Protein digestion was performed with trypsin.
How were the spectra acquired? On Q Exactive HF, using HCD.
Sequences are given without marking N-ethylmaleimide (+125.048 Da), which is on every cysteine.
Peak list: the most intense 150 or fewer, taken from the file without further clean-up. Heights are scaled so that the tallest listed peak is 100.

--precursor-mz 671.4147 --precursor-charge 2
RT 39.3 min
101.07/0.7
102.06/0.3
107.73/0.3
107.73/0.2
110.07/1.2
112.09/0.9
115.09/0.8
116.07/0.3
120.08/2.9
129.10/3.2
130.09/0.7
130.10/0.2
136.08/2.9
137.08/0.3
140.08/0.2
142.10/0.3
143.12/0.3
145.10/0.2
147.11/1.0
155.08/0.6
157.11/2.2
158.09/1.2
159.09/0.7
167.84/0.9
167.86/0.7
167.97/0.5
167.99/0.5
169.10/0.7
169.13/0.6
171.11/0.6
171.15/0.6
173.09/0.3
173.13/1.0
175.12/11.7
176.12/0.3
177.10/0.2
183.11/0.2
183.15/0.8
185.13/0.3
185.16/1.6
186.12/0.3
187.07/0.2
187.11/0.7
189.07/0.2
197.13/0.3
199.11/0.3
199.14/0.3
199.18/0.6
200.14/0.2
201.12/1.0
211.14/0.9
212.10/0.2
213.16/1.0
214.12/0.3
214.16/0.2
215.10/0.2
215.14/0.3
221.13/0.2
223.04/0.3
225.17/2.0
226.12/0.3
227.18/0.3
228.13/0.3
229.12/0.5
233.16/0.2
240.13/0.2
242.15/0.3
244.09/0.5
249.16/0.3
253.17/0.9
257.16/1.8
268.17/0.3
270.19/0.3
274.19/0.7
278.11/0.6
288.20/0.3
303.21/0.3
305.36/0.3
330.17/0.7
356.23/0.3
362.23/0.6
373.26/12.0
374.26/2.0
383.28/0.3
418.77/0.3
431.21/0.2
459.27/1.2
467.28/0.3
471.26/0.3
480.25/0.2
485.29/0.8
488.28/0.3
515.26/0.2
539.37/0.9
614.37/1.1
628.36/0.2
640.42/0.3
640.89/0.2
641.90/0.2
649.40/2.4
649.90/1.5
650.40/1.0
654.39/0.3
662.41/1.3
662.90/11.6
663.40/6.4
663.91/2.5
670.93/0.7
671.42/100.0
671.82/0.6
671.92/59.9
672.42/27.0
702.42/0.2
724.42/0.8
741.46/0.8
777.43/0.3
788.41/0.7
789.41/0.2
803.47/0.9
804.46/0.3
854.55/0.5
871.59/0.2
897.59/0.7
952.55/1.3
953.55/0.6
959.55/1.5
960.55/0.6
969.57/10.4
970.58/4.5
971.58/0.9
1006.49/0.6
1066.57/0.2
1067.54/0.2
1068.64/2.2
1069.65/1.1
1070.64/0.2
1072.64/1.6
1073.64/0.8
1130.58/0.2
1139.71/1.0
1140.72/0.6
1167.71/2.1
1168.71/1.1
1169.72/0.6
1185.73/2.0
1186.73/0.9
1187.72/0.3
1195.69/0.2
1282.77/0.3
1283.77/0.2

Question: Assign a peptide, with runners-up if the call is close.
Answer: RLLGVTTLDVVR
ID confidence: very strong
Other contenders: -

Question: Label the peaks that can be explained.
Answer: 112.09: imm(R-NH3); 143.12: int. LG-CO; 157.11: y1-H2O; 158.09: y1-NH3; 171.11: int. LG; 171.15: int. VV-CO; 173.13: int. VT-CO; 175.12: y1; 176.12: y1 isotope; 183.11: int. VT-H2O; 187.11: int. DV-CO; 197.13: int. TL-H2O; 199.14: int. VV; 199.18: int. LL-CO; 201.12: int. VT; 215.10: int. DV; 215.14: int. TL; 227.18: int. LL; 229.12: int. LD; 253.17: b2-NH3; 257.16: y2-NH3; 270.19: b2; 274.19: y2; 330.17: int. TLD; 356.23: y3-NH3; 362.23: b7-H2O(2+); 373.26: y3; 374.26: y3 isotope; 383.28: b3; 418.77: b8-H2O(2+); 431.21: int. TTLD; 471.26: y4-NH3; 485.29: b9(2+); 488.28: y4; 539.37: b5; 640.42: b6; 662.41: prec-H2O(2+); 662.90: prec-NH3(2+); 663.40: prec-NH3(2+) isotope; 663.91: prec-NH3(2+) 2nd isotope; 671.42: prec(2+); 671.92: prec(2+) isotope; 672.42: prec(2+) 2nd isotope; 702.42: y6; 741.46: b7; 803.47: y7; 854.55: b8; 952.55: b9-NH3; 953.55: b9-NH3 isotope; 959.55: y9; 960.55: y9 isotope; 969.57: b9; 970.58: b9 isotope; 971.58: b9 2nd isotope; 1068.64: b10; 1069.65: b10 isotope; 1072.64: y10; 1073.64: y10 isotope; 1167.71: b11; 1185.73: y11; 1186.73: y11 isotope

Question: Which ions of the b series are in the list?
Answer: b2, b3, b5, b6, b7, b8, b9, b10 and b11.

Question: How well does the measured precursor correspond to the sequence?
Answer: Since the calculated m/z is 671.4143, the error works out to +0.6 ppm.

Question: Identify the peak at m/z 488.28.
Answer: The ion y4 gives the peak at m/z 488.28; it corresponds to the last 4 residues (DVVR), charge 1+.

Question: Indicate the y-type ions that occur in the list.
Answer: y1, y2, y3, y4, y6, y7, y9, y10 and y11.